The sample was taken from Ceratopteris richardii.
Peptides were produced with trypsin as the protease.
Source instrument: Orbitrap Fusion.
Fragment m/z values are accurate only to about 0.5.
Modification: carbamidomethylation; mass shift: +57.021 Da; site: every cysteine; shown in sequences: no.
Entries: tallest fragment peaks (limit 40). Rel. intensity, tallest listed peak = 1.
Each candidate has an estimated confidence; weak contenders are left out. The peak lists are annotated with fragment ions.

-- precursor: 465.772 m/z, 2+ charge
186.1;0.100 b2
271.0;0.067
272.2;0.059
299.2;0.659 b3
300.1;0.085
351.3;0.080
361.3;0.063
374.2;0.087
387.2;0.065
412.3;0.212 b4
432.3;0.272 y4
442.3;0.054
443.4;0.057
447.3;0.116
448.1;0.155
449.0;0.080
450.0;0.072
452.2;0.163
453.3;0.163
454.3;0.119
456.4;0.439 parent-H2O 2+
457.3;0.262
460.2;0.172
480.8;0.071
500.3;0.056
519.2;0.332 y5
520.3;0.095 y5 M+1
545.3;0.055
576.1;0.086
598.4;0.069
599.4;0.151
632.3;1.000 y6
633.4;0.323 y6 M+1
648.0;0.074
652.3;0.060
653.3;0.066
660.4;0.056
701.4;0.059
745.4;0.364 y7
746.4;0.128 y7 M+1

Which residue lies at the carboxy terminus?
R = arginine.

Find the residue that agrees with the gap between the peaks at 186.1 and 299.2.
A difference of 113.1 is observed; it matches leucine or isoleucine (L/I), residue mass 113.1.

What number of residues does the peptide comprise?
A total of 9 residues.

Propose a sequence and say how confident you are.
NAILSSLGR, high